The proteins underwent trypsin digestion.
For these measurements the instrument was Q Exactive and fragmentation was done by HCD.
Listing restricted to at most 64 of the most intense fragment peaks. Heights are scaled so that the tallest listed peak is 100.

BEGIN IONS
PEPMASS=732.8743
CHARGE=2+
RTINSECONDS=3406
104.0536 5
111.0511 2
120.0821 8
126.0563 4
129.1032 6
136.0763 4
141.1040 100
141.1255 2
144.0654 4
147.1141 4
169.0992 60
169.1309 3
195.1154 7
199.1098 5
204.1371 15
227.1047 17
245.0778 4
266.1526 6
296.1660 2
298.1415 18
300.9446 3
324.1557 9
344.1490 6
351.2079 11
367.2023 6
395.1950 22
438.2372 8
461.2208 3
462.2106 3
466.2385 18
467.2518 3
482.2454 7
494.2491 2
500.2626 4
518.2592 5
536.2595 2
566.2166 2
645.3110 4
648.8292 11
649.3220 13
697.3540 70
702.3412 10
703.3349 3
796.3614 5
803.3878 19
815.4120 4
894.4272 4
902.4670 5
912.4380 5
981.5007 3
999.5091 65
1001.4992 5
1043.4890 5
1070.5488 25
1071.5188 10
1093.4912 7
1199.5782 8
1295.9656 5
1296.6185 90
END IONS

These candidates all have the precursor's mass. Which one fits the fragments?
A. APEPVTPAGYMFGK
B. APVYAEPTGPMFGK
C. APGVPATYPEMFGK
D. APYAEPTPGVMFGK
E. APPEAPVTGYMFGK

Result: E, APPEAPVTGYMFGK. How many b and y ions match? 13 for A, 8 for B, 9 for C, 9 for D and 17 for E.

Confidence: confident
Fragment ions:
  104.0536 immonium M
  120.0821 immonium F
  129.1032 y1-H2O
  136.0763 immonium Y
  141.1040 a2
  147.1141 y1
  169.0992 b2
  195.1154 PP internal
  199.1098 PE-CO internal
  204.1371 y2
  227.1047 PE internal
  266.1526 b3
  298.1415 PEA internal
  351.2079 y3
  367.2023 a4
  395.1950 b4
  438.2372 a5
  466.2385 b5
  482.2454 y4
  500.2626 y9++
  645.3110 y5
  648.8292 y12++
  697.3540 y13++
  702.3412 y6
  803.3878 y7
  902.4670 y8
  981.5007 y9-H2O
  999.5091 y9
  1070.5488 y10
  1199.5782 y11
  1296.6185 y12